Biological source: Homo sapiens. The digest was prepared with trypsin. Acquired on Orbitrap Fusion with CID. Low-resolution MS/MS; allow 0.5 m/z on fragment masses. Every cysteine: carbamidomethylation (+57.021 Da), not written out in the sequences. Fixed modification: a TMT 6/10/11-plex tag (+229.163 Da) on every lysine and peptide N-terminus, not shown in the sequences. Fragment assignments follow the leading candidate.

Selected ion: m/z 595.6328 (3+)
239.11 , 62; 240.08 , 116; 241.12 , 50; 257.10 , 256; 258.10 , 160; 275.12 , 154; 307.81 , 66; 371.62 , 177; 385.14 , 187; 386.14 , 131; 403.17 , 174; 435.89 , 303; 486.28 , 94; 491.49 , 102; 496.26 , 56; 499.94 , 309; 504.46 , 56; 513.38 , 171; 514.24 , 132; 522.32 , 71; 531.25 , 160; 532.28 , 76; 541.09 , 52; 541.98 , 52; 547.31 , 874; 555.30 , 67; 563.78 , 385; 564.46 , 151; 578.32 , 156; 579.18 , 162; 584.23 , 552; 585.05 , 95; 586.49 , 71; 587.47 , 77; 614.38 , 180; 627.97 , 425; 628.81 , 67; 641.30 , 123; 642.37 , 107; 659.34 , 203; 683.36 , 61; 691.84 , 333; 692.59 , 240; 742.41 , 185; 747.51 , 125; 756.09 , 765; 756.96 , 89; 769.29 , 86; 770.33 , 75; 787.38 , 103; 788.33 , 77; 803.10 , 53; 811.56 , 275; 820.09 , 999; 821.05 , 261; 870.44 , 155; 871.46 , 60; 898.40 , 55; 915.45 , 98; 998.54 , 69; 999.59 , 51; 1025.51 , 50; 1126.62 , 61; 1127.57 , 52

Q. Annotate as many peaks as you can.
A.
ion	m/z
y2	275.12
y3	403.17
y4	531.25
y5	659.34
y6	787.38
y7	915.45
b2	486.28
b3	614.38
b4	742.41
b5	870.44
b5(2+)	435.89
b6	998.54
b6(2+)	499.94
b7	1126.62
b7(2+)	563.78
b8(2+)	627.97
b9(2+)	691.84
b10(2+)	756.09
b11(2+)	820.09
y2-H2O	257.10
y5-H2O	641.30
y7-NH3	898.40
y4+i	532.28
b5+i	871.46
b6+i	999.59
b7+i	1127.57

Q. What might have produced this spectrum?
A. QQQQQQQQQQQQ
Confidence: 99%
Alternative assignments: nothing close

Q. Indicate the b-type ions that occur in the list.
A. b2, b3, b4, b5, b6, b7, b8, b9, b10 and b11.

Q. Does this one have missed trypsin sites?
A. Count: 0.

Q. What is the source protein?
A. AT-rich interactive domain-containing protein 1B (ARID1B, Q8NFD5), residues 197 to 208 (shared; other genes: 53).

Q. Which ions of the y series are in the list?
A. y2, y3, y4, y5, y6 and y7.